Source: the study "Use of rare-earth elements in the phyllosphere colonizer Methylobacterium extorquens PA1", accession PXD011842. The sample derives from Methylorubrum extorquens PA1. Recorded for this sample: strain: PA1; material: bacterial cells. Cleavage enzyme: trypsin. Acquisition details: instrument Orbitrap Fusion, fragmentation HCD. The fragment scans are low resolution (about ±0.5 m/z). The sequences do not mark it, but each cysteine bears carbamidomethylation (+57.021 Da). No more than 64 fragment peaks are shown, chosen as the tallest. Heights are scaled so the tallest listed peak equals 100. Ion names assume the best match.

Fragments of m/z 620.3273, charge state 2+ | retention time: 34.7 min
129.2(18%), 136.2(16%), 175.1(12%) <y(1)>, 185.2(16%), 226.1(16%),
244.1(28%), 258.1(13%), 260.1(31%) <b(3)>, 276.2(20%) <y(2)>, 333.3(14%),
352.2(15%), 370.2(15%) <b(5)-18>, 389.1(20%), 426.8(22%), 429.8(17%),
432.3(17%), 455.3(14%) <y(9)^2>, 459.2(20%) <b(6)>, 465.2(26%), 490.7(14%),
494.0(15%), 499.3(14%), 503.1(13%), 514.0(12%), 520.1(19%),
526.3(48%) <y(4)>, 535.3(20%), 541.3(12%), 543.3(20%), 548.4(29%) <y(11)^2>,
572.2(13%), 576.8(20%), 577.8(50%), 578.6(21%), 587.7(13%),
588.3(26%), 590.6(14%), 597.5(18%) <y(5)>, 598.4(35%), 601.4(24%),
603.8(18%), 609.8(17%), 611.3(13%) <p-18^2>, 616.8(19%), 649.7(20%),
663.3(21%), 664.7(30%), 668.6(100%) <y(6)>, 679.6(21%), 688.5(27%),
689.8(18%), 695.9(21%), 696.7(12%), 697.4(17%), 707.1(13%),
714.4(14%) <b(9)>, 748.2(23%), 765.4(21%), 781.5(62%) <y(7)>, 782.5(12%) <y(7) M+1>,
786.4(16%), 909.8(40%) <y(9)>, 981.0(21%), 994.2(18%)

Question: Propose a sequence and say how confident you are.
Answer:
1) SGDAGALAAHLTR: 0.99

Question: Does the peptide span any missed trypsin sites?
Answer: None.